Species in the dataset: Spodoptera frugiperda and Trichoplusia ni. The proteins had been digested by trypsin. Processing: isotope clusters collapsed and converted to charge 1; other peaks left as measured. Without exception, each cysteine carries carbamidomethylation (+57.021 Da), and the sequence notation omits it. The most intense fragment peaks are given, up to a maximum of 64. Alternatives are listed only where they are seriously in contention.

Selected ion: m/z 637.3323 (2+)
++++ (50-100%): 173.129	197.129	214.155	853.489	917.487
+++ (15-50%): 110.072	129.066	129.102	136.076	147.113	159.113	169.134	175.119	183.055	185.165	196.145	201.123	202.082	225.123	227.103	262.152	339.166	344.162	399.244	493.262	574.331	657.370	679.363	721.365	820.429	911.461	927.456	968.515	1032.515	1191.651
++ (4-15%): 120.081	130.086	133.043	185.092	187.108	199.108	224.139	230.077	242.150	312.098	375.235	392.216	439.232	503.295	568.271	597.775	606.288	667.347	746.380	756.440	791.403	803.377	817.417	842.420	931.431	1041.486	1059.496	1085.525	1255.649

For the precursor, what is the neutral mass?
From (m/z − 1.00728) × 2 we get 1272.650 Da.

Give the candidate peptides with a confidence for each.
QIDPVM(+15.99)AQTVR
Certainty: very high, 99%

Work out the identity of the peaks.
175.119 → y(1)
214.155 → a(2)
224.139 → b(2)-H2O
225.123 → b(2)-NH3
242.150 → b(2)
339.166 → b(3)-H2O
344.162 → internal PVM(+15.99)
375.235 → y(3)
503.295 → y(4)
574.331 → y(5)
657.370 → y(6)-CH4SO
721.365 → y(6)
756.440 → y(7)-CH4SO
820.429 → y(7)
853.489 → y(8)-CH4SO
917.487 → y(8)
968.515 → y(9)-CH4SO
1032.515 → y(9)

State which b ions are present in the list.
b2.

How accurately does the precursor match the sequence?
Since the calculated m/z is 637.3321, the error works out to +0.3 ppm.

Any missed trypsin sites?
No.